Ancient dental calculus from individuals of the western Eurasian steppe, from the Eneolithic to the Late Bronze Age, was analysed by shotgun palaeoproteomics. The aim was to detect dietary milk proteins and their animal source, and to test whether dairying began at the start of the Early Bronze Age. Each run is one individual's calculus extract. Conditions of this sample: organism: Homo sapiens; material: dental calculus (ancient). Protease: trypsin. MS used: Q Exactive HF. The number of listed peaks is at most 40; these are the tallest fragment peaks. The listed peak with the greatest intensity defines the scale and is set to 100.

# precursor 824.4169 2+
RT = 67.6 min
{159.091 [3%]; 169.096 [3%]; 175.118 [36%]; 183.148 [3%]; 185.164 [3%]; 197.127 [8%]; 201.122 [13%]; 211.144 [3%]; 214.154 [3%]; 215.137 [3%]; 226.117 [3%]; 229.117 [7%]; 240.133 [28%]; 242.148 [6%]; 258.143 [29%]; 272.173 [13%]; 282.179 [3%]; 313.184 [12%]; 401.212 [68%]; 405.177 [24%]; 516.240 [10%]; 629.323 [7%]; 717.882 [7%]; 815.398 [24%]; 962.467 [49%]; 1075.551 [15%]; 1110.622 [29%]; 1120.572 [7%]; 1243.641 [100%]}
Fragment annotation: 159.091 imm W, 169.096 internal PA, 175.118 y1, 201.122 b2, 229.117 internal LD, 240.133 b3-H2O, 258.143 b3, 282.179 internal PAI, 401.212 y3, 405.177 b4, 516.240 y4, 629.323 y5, 815.398 y6, 962.467 y7, 1075.551 y8, 1243.641 y10
First choice: LSGM(ox)PAIFWLDPER - 0.99
Mods: oxidation on M4
Calculated mass: 1646.8127 Da
Precursor error: +4.0 ppm
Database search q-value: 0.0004
Stretches of unproven order: L1-S2, P5-A6, P12-E13